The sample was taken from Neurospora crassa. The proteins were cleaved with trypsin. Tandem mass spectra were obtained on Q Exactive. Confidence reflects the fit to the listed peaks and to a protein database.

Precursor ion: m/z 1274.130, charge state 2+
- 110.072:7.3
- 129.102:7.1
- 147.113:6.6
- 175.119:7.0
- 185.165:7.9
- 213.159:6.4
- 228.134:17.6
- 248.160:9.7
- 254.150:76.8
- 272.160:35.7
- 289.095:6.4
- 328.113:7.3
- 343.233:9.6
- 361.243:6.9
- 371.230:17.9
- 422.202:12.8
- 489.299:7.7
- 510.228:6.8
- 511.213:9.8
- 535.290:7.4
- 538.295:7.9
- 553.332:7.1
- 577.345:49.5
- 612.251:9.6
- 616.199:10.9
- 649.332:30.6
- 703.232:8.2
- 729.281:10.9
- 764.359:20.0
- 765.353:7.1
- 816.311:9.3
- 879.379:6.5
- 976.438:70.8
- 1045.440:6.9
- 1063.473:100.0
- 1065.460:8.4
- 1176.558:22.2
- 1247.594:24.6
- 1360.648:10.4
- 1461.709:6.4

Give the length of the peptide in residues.
24 residues in total.

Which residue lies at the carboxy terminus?
Lysine (K)

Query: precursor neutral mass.
From (m/z − 1.00728) × 2 we get 2546.245 Da.

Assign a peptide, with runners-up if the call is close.
GTIVQGLNDTSTLAISPDDC[+57.0215]QLTK (prob. 99%)

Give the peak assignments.
129.102: y1-H2O
147.113: y1
185.165: internal-IV-CO
213.159: internal-IV
228.134: internal-VQ
248.160: y2
254.150: b3-H2O
272.160: b3
289.095: internal-C[+57.0215]Q
328.113: internal-PDD
343.233: y3-H2O
361.243: y3
371.230: b4
489.299: y4
538.295: b6-H2O
616.199: internal-PDDC[+57.0215]Q
649.332: y5
729.281: internal-PDDC[+57.0215]QL
764.359: y6
879.379: y7
976.438: y8
1063.473: y9
1176.558: y10
1247.594: y11
1461.709: y13

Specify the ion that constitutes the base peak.
m/z 1063.473 = y9; the last 9 residues (SPDDCQLTK), charge 1+.